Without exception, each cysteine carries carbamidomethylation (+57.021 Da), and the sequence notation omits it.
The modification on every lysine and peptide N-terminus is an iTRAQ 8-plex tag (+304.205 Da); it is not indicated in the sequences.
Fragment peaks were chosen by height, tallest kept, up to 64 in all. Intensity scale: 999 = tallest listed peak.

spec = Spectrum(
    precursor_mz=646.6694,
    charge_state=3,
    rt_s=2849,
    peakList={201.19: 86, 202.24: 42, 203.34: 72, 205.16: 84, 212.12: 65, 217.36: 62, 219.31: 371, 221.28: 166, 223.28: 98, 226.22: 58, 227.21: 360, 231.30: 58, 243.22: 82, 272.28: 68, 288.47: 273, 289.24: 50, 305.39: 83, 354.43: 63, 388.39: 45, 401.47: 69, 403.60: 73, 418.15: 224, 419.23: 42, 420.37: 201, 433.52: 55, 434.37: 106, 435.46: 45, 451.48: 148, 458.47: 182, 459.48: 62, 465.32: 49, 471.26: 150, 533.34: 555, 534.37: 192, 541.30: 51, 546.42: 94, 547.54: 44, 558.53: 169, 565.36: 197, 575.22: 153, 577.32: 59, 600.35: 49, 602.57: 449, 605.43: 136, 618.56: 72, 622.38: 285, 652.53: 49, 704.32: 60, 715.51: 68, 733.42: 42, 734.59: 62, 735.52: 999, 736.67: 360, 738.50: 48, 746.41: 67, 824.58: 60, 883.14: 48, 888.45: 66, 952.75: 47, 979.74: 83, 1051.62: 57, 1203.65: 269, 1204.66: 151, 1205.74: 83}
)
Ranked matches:
#1 IM[+15.9949]GIPEDEQM[+15.9949]GLLR - 0.99
Modified residues: oxidation on M2 and oxidation on M10 | Elemental formula: C75[13C]7H140N21[15N]O27S2 | Monoisotopic mass: 1936.9905 Da | Error: -2.1 ppm | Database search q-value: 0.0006 | Precursor neutral mass: 1936.986 Da
Annotation:
ion	m/z
y3^2	201.19
y3	401.47
y4	458.47
y4 M+1	459.48
b2	565.36
y10^2	602.57
y5	605.43
b3	622.38
y6-H2O	715.51
y6	733.42
b4	735.52
b4 M+1	736.67
y10	1203.65
y10 M+1	1204.66

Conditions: Biological source: Rattus rattus. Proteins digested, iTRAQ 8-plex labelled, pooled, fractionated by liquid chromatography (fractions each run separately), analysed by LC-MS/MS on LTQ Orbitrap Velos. The sample: material: INS-1E insulinoma cells; strain: INS-1E. Enzymatic digestion was performed using trypsin. For these measurements the instrument was LTQ Orbitrap Velos and fragmentation was done by CID. Low-resolution MS/MS; allow 0.5 m/z on fragment masses.